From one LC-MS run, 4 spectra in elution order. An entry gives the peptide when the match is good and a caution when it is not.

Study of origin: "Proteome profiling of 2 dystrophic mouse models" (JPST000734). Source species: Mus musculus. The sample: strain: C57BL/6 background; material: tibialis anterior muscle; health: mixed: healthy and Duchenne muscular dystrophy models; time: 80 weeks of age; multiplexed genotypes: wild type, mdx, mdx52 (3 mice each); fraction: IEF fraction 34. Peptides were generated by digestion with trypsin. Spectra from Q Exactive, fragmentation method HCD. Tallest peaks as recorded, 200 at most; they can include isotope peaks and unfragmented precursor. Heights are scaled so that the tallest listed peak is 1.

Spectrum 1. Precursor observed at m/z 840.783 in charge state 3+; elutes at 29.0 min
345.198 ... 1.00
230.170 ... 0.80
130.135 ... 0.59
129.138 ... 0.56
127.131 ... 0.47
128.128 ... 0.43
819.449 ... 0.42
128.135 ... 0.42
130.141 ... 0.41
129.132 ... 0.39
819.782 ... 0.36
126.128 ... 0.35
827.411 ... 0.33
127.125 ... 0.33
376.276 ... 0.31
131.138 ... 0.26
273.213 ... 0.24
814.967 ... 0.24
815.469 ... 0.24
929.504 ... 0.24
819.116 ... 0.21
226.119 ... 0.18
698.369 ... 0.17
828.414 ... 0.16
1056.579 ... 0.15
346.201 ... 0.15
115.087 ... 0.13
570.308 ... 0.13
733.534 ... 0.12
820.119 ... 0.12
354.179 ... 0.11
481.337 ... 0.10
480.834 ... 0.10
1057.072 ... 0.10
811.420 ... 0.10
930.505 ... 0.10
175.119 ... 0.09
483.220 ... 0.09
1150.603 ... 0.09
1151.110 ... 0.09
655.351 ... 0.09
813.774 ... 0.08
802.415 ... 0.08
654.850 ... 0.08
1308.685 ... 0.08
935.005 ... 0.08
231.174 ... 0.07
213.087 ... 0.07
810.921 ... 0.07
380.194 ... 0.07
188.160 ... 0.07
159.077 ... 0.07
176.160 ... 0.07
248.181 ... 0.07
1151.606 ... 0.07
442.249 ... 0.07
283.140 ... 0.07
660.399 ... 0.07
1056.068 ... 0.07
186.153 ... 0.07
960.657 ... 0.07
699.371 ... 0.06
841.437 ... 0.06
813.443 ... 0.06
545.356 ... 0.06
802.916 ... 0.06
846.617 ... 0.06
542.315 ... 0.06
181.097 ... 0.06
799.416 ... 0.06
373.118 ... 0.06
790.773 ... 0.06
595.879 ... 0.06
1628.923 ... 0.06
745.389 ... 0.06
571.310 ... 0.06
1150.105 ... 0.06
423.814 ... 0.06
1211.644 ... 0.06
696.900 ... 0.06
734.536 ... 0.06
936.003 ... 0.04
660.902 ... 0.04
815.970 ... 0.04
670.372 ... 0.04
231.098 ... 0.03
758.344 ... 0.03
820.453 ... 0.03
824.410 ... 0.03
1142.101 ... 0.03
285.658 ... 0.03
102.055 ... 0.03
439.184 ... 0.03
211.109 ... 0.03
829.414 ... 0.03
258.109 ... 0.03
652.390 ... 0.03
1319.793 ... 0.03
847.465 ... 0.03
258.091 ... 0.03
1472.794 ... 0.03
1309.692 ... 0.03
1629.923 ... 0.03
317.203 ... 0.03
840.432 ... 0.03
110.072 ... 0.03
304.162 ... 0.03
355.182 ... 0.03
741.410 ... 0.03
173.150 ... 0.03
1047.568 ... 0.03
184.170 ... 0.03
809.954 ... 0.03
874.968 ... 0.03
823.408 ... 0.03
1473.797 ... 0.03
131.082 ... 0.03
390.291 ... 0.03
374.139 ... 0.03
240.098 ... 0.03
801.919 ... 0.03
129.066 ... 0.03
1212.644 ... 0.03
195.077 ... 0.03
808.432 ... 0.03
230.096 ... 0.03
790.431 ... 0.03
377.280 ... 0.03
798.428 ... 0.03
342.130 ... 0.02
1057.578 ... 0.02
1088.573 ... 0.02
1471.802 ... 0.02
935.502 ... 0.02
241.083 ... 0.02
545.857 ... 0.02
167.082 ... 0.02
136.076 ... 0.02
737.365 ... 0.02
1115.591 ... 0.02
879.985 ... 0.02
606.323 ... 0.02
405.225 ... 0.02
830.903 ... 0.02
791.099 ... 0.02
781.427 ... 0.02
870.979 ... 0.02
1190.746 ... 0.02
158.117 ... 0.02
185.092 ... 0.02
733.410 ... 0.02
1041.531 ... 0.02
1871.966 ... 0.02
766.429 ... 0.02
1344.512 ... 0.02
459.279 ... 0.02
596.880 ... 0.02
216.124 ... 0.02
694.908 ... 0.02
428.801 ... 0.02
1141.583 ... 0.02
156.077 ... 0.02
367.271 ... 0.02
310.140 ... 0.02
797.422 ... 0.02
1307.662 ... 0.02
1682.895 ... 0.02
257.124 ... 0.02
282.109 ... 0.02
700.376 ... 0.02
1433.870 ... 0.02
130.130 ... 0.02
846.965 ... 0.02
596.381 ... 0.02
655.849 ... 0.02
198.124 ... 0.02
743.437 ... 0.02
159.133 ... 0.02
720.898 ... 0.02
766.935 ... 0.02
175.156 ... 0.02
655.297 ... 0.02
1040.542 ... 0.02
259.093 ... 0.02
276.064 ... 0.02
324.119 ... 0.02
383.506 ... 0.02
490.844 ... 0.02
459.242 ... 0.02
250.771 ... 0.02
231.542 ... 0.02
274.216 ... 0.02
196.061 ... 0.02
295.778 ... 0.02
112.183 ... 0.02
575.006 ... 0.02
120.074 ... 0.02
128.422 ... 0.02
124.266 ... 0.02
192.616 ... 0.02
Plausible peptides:
1. (tmt)-DPQQEPM(ox)EETENLK(tmt)K(tmt) isolated at M+1 [85%]
2. (tmt)-DPQQEP(ox)MEETENLK(tmt)K(tmt) isolated at M+1 [10%]
Modifications: a TMT 6/10/11-plex tag on the N-terminus, oxidation on M7, a TMT 6/10/11-plex tag on K14 and a TMT 6/10/11-plex tag on K15 | Molecular formula: C99[13C]12H182N23[15N]3O37S | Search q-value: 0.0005 | Organism: Mus musculus | Measured neutral mass: 2519.327 Da (M+1 peak) | Order not fixed by the main ion series: P6-E8
Peak labels (top candidate):
345.198	b1
230.170	tag ion
130.135	reporter
129.138	reporter
127.131	reporter
128.128	reporter
819.449	precursor-CH4SO 3+ 13C
128.135	reporter
130.141	reporter
129.132	reporter
819.782	precursor-CH4SO 3+ 13C2
126.128	reporter
827.411	b5
127.125	reporter
376.276	y1
131.138	reporter
814.967	y10-CH4SO 2+
815.469	y10-CH4SO 2+ 13C
819.116	precursor-CH4SO 3+
698.369	b4
828.414	b5 13C
346.201	b1 13C
570.308	b3
733.534	y2
820.119	precursor-CH4SO 3+ 13C3
354.179	int PQQ
481.337	y4 2+ 13C
480.834	y4 2+
483.220	int PQQE
231.174	tag ion 13C
442.249	b2
660.399	y7 2+
960.657	y4
699.371	b4 13C
545.356	y5 2+
846.617	y3
542.315	a3
799.416	a5
595.879	y6 2+
1628.923	y10-CH4SO
571.310	b3 13C
423.814	y3 2+
734.536	y2 13C
660.902	y7 2+ 13C
815.970	y10-CH4SO 2+ 13C2
670.372	a4
102.055	imm(E)
829.414	b5 13C2
1319.793	y7
847.465	y10 2+ 13C
1629.923	y10-CH4SO 13C
317.203	a1
355.182	int PQQ 13C
374.139	int EPM(ox)
377.280	y1 13C
545.857	y5 2+ 13C
1190.746	y6
596.880	y6 2+ 13C2
367.271	y2 2+
700.376	b4 13C2
130.130	reporter
846.965	y10 2+
596.381	y6 2+ 13C

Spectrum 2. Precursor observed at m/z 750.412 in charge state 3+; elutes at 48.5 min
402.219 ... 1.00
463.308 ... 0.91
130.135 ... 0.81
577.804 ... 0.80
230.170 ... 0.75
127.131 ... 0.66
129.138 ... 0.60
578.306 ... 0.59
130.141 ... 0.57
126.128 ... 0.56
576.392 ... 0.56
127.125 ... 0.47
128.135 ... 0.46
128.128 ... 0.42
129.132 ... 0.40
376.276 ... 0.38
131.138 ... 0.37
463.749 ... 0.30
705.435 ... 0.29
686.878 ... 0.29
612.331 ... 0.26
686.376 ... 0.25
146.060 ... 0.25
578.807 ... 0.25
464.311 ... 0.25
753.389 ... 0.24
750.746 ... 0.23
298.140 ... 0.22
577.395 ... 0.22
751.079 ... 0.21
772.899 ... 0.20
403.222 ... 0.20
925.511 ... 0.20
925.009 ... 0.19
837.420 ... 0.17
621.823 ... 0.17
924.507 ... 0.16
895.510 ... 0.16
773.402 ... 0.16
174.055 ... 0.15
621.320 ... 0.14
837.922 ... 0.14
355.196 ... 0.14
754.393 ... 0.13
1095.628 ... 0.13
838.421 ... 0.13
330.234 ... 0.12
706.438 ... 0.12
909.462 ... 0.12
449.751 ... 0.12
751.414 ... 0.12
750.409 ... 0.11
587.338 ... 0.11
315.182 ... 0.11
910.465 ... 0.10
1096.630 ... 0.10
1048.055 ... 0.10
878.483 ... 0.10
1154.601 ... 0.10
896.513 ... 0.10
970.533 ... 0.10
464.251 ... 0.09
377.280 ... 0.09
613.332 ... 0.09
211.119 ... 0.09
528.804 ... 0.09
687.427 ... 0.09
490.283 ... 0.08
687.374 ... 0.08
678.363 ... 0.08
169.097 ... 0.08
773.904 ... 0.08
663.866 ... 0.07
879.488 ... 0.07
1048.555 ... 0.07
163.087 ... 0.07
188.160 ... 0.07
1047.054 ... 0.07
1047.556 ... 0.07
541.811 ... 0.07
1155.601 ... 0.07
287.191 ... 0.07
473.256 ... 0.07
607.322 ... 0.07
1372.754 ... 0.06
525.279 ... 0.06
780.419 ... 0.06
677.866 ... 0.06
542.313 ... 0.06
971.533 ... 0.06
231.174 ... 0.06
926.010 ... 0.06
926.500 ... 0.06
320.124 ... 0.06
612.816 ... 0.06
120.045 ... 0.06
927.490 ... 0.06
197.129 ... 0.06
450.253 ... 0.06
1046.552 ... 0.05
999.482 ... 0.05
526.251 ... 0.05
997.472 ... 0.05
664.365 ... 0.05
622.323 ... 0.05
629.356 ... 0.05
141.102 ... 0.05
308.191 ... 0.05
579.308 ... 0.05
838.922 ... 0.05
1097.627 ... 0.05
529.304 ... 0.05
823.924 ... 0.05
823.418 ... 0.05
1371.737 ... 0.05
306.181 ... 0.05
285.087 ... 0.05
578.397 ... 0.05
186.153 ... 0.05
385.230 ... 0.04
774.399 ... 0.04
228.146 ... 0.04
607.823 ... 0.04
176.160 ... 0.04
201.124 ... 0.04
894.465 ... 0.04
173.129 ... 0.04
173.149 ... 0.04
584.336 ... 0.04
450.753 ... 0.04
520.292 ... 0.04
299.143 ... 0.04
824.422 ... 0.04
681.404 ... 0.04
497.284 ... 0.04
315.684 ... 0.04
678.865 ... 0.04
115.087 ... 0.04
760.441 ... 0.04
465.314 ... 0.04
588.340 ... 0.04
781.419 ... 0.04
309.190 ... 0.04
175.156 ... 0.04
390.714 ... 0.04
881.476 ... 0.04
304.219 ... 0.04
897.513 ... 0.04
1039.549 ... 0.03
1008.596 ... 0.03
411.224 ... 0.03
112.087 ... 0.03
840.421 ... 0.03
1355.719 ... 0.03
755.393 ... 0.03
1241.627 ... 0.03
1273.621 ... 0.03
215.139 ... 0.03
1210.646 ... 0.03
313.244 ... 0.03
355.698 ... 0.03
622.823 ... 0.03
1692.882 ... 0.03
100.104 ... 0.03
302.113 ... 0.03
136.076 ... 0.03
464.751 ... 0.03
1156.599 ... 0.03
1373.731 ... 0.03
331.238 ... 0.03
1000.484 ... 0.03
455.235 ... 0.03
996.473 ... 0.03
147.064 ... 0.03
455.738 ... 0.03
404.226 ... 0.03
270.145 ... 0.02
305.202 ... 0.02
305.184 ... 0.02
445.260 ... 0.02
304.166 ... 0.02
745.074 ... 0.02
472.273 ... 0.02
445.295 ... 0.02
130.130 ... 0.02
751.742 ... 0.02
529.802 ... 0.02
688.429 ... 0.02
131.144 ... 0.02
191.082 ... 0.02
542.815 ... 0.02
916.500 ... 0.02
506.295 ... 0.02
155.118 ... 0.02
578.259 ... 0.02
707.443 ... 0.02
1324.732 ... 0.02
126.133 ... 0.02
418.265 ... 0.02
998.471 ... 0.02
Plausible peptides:
1. (tmt)-GDARPAEIDSLW(kyn)EISK(tmt) [90%]
Modifications: a TMT 6/10/11-plex tag on the N-terminus, oxidation to kynurenine on W12 and a TMT 6/10/11-plex tag on K16 | Molecular formula: C93[13C]8H163N23[15N]2O32 | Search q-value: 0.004 | Organism: Mus musculus | Measured neutral mass: 2248.214 Da | Order not fixed by the main ion series: P5-E7
Peak labels:
402.219	b2
463.308	y2
130.135	reporter
577.804	b9 2+
230.170	tag ion
127.131	reporter
129.138	reporter
578.306	b9 2+ 13C
130.141	reporter
126.128	reporter
576.392	y3
127.125	reporter
128.135	reporter
128.128	reporter
129.132	reporter
376.276	y1
131.138	reporter
463.749	b7 2+
705.435	y4
612.331	b4-NH3
578.807	b9 2+ 13C2
464.311	y2 13C
750.746	precursor 3+ 13C
298.140	int PAE
577.395	y3 13C
751.079	precursor 3+ 13C2
772.899	b12 2+
403.222	b2 13C
925.511	y14 2+ 13C2
925.009	y14 2+ 13C
837.420	b13 2+
621.823	b10 2+ 13C
924.507	y14 2+
895.510	y5
773.402	b12 2+ 13C
621.320	b10 2+
837.922	b13 2+ 13C
355.196	b5-NH3 2+
1095.628	y7
838.421	b13 2+ 13C2
706.438	y4 13C
909.462	b7-NH3
751.414	precursor 3+ 13C3
750.409	precursor 3+
315.182	b4 2+
910.465	b7-NH3 13C
1096.630	y7 13C
878.483	y5-NH3
1154.601	b9
896.513	y5 13C
464.251	b7 2+ 13C
377.280	y1 13C
613.332	b4-NH3 13C
687.427	y4-H2O
678.363	b11 2+ 13C
169.097	int PA
773.904	b12 2+ 13C2
879.488	y5-NH3 13C
1155.601	b9 13C
287.191	b1
473.256	b3
780.419	b6-NH3
677.866	b11 2+
231.174	tag ion 13C
926.010	y14 2+ 13C3
320.124	int W(kyn)E
526.251	int PAEID
622.323	b10 2+ 13C2
629.356	b4
141.102	int PA-CO
579.308	b9 2+ 13C3
838.922	b13 2+ 13C3
1097.627	y7 13C2
306.181	b4-H2O 2+
774.399	b12 2+ 13C3
228.146	int AR
201.124	int SL
173.129	int SL-CO
520.292	b8 2+
299.143	int PAE 13C
315.684	b4 2+ 13C
678.865	b11 2+ 13C2
465.314	y2 13C2
781.419	b6-NH3 13C
390.714	b6-NH3 2+
897.513	y5 13C2
1008.596	y6
411.224	int PAEI
112.087	imm(R-NH3)
1241.627	b10
1210.646	y8
355.698	b5-NH3 2+ 13C
622.823	b10 2+ 13C3
302.113	int W(kyn)E-H2O
464.751	b7 2+ 13C2
1156.599	b9 13C2
455.235	b7-NH3 2+
455.738	b7-NH3 2+ 13C
404.226	b2 13C2
445.260	a3
304.166	int LW(kyn)
445.295	y2-H2O
130.130	reporter
688.429	y4-H2O 13C
131.144	reporter
707.443	y4 13C2
126.133	reporter

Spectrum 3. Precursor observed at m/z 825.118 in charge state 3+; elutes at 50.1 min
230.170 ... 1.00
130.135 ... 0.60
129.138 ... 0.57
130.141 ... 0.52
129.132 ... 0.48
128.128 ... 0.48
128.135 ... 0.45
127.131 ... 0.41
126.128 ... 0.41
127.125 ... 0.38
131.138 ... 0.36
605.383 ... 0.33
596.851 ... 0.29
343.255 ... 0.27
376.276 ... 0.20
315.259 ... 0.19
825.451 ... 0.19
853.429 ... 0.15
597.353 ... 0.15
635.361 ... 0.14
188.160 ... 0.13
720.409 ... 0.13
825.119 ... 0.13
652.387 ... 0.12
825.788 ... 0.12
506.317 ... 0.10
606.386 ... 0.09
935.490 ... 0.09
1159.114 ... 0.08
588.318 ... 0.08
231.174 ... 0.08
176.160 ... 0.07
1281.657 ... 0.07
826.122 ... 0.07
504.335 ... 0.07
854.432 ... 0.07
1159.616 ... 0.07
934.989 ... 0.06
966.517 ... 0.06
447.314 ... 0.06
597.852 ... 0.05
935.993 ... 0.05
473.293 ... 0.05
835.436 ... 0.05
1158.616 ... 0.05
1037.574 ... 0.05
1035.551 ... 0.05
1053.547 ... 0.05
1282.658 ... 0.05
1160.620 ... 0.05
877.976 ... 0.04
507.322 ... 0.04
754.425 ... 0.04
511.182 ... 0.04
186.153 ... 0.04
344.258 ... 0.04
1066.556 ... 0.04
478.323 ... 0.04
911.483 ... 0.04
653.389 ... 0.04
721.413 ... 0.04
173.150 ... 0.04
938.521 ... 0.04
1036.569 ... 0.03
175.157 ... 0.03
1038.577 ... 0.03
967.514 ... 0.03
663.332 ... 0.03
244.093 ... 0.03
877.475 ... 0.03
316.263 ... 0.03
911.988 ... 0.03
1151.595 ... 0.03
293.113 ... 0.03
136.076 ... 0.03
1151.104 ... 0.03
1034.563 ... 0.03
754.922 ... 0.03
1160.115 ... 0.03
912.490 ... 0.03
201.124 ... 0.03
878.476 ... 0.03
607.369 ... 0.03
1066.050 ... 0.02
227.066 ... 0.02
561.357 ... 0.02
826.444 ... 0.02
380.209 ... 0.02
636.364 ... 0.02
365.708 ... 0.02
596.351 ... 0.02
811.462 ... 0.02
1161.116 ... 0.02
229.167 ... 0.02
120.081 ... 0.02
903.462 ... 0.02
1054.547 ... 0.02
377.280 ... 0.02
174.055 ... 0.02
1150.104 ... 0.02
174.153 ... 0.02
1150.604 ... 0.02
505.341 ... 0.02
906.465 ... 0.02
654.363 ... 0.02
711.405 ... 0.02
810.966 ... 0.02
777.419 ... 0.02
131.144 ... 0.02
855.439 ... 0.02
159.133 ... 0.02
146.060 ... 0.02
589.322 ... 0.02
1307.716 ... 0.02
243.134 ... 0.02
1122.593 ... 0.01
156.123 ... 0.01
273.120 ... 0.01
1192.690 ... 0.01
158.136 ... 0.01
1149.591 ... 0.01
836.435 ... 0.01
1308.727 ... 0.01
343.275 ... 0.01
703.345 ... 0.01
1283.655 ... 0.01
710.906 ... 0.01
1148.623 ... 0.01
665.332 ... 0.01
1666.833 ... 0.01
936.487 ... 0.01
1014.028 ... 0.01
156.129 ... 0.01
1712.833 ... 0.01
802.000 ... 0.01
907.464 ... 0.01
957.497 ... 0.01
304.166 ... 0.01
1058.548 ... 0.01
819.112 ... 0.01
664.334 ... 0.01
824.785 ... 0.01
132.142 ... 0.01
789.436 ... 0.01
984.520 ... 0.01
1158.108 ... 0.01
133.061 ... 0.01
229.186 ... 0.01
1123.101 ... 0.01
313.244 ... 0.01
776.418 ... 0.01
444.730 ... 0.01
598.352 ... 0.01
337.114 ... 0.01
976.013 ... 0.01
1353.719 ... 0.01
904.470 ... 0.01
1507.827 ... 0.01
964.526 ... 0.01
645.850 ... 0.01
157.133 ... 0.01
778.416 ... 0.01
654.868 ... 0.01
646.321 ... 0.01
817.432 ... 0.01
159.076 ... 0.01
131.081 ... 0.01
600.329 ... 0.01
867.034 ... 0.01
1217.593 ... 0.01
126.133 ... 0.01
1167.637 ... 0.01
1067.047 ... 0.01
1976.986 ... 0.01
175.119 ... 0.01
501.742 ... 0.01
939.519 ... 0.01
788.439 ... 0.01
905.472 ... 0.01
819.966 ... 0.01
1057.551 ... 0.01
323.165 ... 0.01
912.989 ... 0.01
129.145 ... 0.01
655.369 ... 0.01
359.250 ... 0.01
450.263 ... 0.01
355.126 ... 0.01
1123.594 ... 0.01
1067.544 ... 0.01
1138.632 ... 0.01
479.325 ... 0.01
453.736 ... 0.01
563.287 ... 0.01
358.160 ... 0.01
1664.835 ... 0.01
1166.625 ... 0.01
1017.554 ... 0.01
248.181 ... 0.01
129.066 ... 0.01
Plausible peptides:
1. (tmt)-LYEW(diox)ISIDK(tmt)DDTGAK(tmt) [90%]
Modifications: a TMT 6/10/11-plex tag on the N-terminus, dioxidation on W4, a TMT 6/10/11-plex tag on K9 and a TMT 6/10/11-plex tag on K15 | Molecular formula: C103[13C]12H180N21[15N]3O35 | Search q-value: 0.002 | Organism: Mus musculus | Measured neutral mass: 2472.332 Da | Order not fixed by the main ion series: none
Peak labels:
230.170	tag ion
130.135	reporter
129.138	reporter
130.141	reporter
129.132	reporter
128.128	reporter
128.135	reporter
127.131	reporter
126.128	reporter
127.125	reporter
131.138	reporter
605.383	y4
596.851	y7 2+
343.255	b1
376.276	y1
315.259	a1
825.451	precursor 3+ 13C
853.429	b4
597.353	y7 2+ 13C
635.361	b3
720.409	y5
825.119	precursor 3+
825.788	precursor 3+ 13C2
506.317	b2
606.386	y4 13C
935.490	b11 2+ 13C
588.318	int DK(tmt)D
231.174	tag ion 13C
1281.657	b8
826.122	precursor 3+ 13C3
504.335	y3
854.432	b4 13C
934.989	b11 2+
966.517	b5
447.314	y2
597.852	y7 2+ 13C2
935.993	b11 2+ 13C2
473.293	int DK(tmt)
835.436	y6
1053.547	b6
1282.658	b8 13C
877.976	b10 2+ 13C
507.322	b2 13C
754.425	y10 2+
511.182	int YEW(diox)
344.258	b1 13C
1066.556	y14 2+ 13C
478.323	a2
911.483	y12-NH3 2+
721.413	y5 13C
938.521	a5
967.514	b5 13C
877.475	b10 2+
316.263	a1 13C
911.988	y12-NH3 2+ 13C
293.113	int YE
136.076	imm(Y)
754.922	y10 2+ 13C
912.490	y12-NH3 2+ 13C2
201.124	int IS
878.476	b10 2+ 13C2
607.369	a3
1066.050	y14 2+
636.364	b3 13C
811.462	y11 2+ 13C
1054.547	b6 13C
377.280	y1 13C
505.341	y3 13C
654.363	y8 2+
810.966	y11 2+
131.144	reporter
855.439	b4 13C2
589.322	int DK(tmt)D 13C
1307.716	y8
1192.690	y7
836.435	y6 13C
1308.727	y8 13C
703.345	int DK(tmt)DD
1283.655	b8 13C2
710.906	y9 2+
1148.623	b7-H2O
936.487	b11 2+ 13C3
1014.028	b13 2+
819.112	precursor-H2O 3+
132.142	reporter 13C
984.520	y13 2+
598.352	y7 2+ 13C3
976.013	y13-NH3 2+
1507.827	y10
645.850	y8-NH3 2+
654.868	y8 2+ 13C
817.432	y6-H2O
159.076	int TG
131.081	int TG-CO
126.133	reporter
1167.637	b7 13C
939.519	a5 13C
819.966	b9 2+
912.989	y12-NH3 2+ 13C3
129.145	reporter
655.369	y8 2+ 13C2
359.250	y1-NH3
1138.632	a7
479.325	a2 13C
1166.625	b7
129.066	int GA

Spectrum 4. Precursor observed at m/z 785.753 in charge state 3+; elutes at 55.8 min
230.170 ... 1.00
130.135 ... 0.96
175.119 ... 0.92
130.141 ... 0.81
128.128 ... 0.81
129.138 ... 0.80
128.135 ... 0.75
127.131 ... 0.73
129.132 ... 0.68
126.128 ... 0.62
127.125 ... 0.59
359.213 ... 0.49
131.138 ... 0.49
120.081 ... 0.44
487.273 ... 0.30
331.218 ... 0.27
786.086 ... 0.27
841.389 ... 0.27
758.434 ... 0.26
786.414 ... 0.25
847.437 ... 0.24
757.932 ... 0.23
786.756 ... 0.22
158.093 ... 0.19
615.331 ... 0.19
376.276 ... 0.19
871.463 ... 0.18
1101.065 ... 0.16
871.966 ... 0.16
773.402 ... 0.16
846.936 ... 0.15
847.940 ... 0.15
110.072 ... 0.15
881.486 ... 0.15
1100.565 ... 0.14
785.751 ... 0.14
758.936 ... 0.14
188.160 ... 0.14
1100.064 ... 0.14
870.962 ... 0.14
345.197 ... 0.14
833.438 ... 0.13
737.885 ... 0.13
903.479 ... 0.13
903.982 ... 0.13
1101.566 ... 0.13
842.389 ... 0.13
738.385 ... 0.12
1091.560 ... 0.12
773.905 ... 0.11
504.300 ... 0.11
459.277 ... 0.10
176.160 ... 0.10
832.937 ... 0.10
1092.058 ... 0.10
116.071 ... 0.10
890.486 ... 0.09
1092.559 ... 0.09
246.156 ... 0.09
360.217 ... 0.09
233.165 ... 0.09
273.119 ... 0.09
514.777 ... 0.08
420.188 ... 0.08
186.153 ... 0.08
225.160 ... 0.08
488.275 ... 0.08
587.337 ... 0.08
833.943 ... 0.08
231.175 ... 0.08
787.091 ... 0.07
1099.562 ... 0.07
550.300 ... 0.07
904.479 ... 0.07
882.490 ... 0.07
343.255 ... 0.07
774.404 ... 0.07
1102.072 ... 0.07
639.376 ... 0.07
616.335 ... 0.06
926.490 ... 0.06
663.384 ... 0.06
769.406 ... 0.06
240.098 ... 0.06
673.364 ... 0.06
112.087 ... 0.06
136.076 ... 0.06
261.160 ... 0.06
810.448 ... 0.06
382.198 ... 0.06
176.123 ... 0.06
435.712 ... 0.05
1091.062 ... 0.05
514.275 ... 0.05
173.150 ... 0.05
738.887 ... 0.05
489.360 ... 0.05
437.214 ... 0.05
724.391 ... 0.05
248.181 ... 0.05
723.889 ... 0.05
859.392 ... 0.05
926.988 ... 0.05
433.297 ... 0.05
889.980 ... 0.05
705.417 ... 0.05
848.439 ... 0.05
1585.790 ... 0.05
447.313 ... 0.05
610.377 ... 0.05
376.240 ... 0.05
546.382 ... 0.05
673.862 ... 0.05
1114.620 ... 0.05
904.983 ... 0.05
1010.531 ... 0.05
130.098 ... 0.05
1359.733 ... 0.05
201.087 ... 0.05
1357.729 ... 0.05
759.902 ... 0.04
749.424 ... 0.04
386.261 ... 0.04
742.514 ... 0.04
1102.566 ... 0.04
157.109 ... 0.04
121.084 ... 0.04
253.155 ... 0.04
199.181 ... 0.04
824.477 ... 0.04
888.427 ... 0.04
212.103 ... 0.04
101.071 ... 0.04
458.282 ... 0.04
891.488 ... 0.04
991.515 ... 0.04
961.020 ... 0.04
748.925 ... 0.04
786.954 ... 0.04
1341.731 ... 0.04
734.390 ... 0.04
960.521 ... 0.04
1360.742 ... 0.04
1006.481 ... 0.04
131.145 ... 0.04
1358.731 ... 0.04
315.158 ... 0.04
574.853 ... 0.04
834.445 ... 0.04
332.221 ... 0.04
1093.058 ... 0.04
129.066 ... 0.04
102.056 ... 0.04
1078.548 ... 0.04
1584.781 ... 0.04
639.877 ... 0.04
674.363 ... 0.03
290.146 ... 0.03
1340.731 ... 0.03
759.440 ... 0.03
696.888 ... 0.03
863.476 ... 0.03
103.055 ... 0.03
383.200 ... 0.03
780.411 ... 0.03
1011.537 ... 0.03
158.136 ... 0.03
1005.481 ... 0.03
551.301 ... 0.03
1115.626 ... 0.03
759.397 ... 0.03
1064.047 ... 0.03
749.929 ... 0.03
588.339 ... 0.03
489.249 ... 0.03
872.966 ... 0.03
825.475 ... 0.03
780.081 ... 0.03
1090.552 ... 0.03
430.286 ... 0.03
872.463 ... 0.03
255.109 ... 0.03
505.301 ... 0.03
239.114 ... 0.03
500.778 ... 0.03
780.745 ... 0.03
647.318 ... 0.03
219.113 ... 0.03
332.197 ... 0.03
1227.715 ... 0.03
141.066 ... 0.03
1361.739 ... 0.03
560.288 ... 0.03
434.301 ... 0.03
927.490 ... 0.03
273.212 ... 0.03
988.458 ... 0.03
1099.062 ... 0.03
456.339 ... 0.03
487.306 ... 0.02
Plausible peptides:
1. (tmt)-EQQED(-h2o)FK(tmt)EAFLLFDR [80%]
2. (tmt)-EQQE(-h2o)DFK(tmt)EAFLLFDR [10%]
Organism: Mus musculus | Measured neutral mass: 2354.237 Da
Peak labels (top candidate):
230.170	tag ion
130.135	reporter
175.119	y1
130.141	reporter
128.128	reporter
129.138	reporter
128.135	reporter
127.131	reporter
129.132	reporter
126.128	reporter
127.125	reporter
359.213	b1
131.138	reporter
120.081	imm(F)
487.273	b2
331.218	a1
786.086	precursor 3+ 13C
841.389	b5
758.434	y10 2+ 13C
786.414	precursor 3+ 13C2
847.437	b10 2+ 13C
757.932	y10 2+
786.756	precursor 3+ 13C3
158.093	y1-NH3
615.331	b3
871.463	y12 2+ 13C
871.966	y12 2+ 13C2
773.402	b9 2+
846.936	b10 2+
847.940	b10 2+ 13C2
881.486	y7
785.751	precursor 3+
758.936	y10 2+ 13C2
870.962	y12 2+
737.885	b8 2+
903.479	b11 2+
903.982	b11 2+ 13C
842.389	b5 13C
738.385	b8 2+ 13C
1091.560	b14 2+ 13C
773.905	b9 2+ 13C
459.277	a2
1092.058	b14 2+ 13C2
1092.559	b14 2+ 13C3
360.217	b1 13C
233.165	int FL-CO
273.119	y2-NH3
420.188	y3-NH3
488.275	b2 13C
587.337	a3
231.175	tag ion 13C
550.300	y4
904.479	b11 2+ 13C2
882.490	y7 13C
774.404	b9 2+ 13C2
616.335	b3 13C
663.384	y5
673.364	b7 2+
112.087	imm(R-NH3)
261.160	int FL
810.448	y6
176.123	y1 13C
1091.062	b14 2+
738.887	b8 2+ 13C2
437.214	y3
705.417	int FK(tmt)EA
848.439	b10 2+ 13C3
673.862	b7 2+ 13C
904.983	b11 2+ 13C3
1010.531	y8
201.087	int EA
749.424	y10-NH3 2+
157.109	y1-H2O
121.084	imm(F) 13C
101.071	imm(Q)
748.925	y10-H2O 2+
131.145	reporter
332.221	a1 13C
102.056	imm(E)
674.363	b7 2+ 13C2
290.146	y2
759.440	y10 2+ 13C3
863.476	y7-H2O
780.411	precursor-NH3 3+ 13C
1011.537	y8 13C
551.301	y4 13C
749.929	y10-NH3 2+ 13C
588.339	a3 13C
780.081	precursor-NH3 3+
872.463	y12 2+ 13C3
780.745	precursor-NH3 3+ 13C2
219.113	y3 2+
332.197	y5 2+
988.458	b6
487.306	int K(tmt)E